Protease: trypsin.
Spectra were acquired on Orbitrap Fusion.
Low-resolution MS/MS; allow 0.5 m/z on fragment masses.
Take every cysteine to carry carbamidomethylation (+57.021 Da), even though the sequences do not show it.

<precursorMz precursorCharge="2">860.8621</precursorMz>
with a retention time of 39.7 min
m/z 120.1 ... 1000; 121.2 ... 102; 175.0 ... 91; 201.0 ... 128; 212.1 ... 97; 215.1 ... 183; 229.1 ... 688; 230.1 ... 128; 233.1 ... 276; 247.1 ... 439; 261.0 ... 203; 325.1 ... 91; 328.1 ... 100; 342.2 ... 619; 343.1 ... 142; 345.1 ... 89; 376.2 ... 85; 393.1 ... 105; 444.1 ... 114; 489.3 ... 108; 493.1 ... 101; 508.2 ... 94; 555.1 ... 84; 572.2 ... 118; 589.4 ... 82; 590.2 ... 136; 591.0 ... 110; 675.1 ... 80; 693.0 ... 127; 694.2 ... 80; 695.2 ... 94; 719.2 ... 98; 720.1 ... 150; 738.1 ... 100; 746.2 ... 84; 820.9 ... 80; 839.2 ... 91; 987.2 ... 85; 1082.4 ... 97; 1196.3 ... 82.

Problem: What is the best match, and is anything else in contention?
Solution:
- NNIFTFDDDNMFLD 0.99

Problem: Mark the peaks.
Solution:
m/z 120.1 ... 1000 [Imm-F]; 121.2 ... 102 [?]; 175.0 ... 91 [?]; 201.0 ... 128 [a(2)]; 212.1 ... 97 [b(2)-NH3]; 215.1 ... 183 [?]; 229.1 ... 688 [b(2)]; 230.1 ... 128 [?]; 233.1 ... 276 [?]; 247.1 ... 439 [y(2)]; 261.0 ... 203 [?]; 325.1 ... 91 [b(3)-NH3]; 328.1 ... 100 [?]; 342.2 ... 619 [b(3)]; 343.1 ... 142 [?]; 345.1 ... 89 [?]; 376.2 ... 85 [y(3)-H2O]; 393.1 ... 105 [?]; 444.1 ... 114 [?]; 489.3 ... 108 [b(4)]; 493.1 ... 101 [?]; 508.2 ... 94 [y(4)-NH3]; 555.1 ... 84 [?]; 572.2 ... 118 [b(5)-H2O]; 589.4 ... 82 [?]; 590.2 ... 136 [b(5)]; 591.0 ... 110 [?]; 675.1 ... 80 [?]; 693.0 ... 127 [?]; 694.2 ... 80 [?]; 695.2 ... 94 [?]; 719.2 ... 98 [?]; 720.1 ... 150 [?]; 738.1 ... 100 [?]; 746.2 ... 84 [?]; 820.9 ... 80 [?]; 839.2 ... 91 [?]; 987.2 ... 85 [?]; 1082.4 ... 97 [b(9)]; 1196.3 ... 82 [b(10)].

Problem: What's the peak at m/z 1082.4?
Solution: At m/z 1082.4 the ion is b(9), which denotes the first 9 residues (NNIFTFDDD), charge 1+.

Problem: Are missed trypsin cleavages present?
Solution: None were missed.